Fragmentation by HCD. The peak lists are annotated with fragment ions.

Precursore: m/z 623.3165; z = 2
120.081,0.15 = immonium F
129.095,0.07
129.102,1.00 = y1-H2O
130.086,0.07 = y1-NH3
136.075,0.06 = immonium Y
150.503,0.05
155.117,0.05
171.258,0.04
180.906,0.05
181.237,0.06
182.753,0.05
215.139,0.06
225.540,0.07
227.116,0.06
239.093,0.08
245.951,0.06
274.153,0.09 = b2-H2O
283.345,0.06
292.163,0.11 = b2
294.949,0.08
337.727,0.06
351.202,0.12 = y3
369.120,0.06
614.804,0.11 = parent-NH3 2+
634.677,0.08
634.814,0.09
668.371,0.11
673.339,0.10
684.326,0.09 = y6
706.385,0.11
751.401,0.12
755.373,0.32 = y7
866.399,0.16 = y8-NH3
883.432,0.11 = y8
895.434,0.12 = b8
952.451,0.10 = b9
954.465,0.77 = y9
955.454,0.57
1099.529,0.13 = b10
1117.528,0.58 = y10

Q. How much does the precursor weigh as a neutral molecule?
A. Take the m/z, subtract 1.00728, multiply what remains by 2, and you get 1244.618 Da.

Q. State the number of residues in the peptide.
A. Peptide length = 11 residues.

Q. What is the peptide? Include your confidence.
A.
* KYAQAGFEGFK, 0.99

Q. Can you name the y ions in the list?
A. y3, y6, y7, y8, y9 and y10.